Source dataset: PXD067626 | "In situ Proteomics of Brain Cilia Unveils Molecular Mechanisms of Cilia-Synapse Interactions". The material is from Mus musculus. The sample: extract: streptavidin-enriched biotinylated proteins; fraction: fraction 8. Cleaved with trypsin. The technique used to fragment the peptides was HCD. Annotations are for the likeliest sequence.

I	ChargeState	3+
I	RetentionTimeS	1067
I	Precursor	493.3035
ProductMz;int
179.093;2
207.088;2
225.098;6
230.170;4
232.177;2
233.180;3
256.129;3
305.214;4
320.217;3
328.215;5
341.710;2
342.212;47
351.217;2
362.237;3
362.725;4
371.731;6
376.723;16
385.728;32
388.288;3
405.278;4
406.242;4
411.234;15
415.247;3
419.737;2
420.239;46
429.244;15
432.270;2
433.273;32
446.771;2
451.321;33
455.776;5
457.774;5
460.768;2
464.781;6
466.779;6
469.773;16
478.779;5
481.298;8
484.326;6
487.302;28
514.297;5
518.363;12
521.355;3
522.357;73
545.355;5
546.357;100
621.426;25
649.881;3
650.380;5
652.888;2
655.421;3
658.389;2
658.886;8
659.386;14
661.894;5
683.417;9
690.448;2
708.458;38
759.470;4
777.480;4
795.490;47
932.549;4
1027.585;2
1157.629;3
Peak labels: 451.321 (y(1) +K(+304.21)) | 522.357 (y(2) +A) | 621.426 (y(3) +V) | 708.458 (y(4) +S) | 795.490 (y(5) +S) | 932.549 (y(6) +H) | 466.779 (y(6)²⁺) | 362.237 (b(1) +(+304.21)-G) | 433.273 (b(2) +A) | 546.357 (b(3) +I) | 683.417 (b(4) +H) | 342.212 (b(4)²⁺) | 385.728 (b(5)²⁺ +S) | 429.244 (b(6)²⁺ +S) | 478.779 (b(7)²⁺ +V) | 1027.585 (b(8) +A) | 514.297 (b(8)²⁺) | 690.448 (y(4)-H2O) | 777.480 (y(5)-H2O) | 457.774 (y(6)-H2O²⁺) | 376.723 (b(5)-H2O²⁺) | 420.239 (b(6)-H2O²⁺) | 469.773 (b(7)-H2O²⁺) | 405.278 (a(2)) | 518.363 (a(3)) | 655.421 (a(4)) | 487.302 (parent-H2O³⁺) | 207.088 (internal HS-H2O) | 225.098 (internal HS) | 305.214 (cleaved tag)
Peptide candidates:
#1 (+304.21)-GAIHSSVAK(+304.21) (99%)
Molecular formula: C53[13C]14H114N14[15N]4O18
Calculated mass: 1476.8910 Da
Explained intensity: 81%
Backbone bonds with an ion: 8 of 8
Taxon: Mus musculus
Neutral mass: 1476.889 Da
Specificity: one end was not made by the enzyme
Order not shown by the fragments: none